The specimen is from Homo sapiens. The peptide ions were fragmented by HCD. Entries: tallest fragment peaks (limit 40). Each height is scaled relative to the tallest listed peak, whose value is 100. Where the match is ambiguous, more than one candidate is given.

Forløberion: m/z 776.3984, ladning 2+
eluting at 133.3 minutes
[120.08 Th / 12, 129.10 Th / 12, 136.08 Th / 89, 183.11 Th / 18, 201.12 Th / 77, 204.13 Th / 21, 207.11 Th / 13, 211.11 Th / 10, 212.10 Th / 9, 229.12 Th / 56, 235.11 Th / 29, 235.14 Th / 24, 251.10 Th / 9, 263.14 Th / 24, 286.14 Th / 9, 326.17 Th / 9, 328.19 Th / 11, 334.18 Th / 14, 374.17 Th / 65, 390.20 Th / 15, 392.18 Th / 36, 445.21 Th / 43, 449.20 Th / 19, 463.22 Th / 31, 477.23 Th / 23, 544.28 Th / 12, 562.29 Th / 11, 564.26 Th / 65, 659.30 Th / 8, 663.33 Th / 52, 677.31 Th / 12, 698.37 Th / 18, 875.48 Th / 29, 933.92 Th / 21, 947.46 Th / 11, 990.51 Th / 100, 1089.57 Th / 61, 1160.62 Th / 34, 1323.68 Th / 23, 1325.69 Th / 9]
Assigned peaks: y(1)-H2O = 129.10 | imm(Y) = 136.08 | a(2) = 201.12 | y(2) = 204.13 | internal-YA-CO = 207.11 | b(2)-H2O = 211.11 | b(2) = 229.12 | internal-YA = 235.11 | internal-VY-CO = 235.14 | internal-VY = 263.14 | internal-AVD = 286.14 | internal-DVL = 328.19 | internal-VYA = 334.18 | b(3)-H2O = 374.17 | y(4) = 390.20 | b(3) = 392.18 | b(4)-H2O = 445.21 | internal-YAVD = 449.20 | b(4) = 463.22 | y(5) = 477.23 | b(5)-H2O = 544.28 | b(5) = 562.29 | y(6) = 564.26 | b(6)-H2O = 659.30 | y(7) = 663.33 | b(6) = 677.31 | y(9) = 875.48 | y(10) = 990.51 | y(11) = 1089.57 | y(12) = 1160.62 | y(13) = 1323.68
Interpretation: EVYAVDVLVSSGEGK (prob. 99%)
From protein: Proliferation-associated protein 2G4 (PA2G4, Q9UQ80); Neutral mass: 1550.782 Da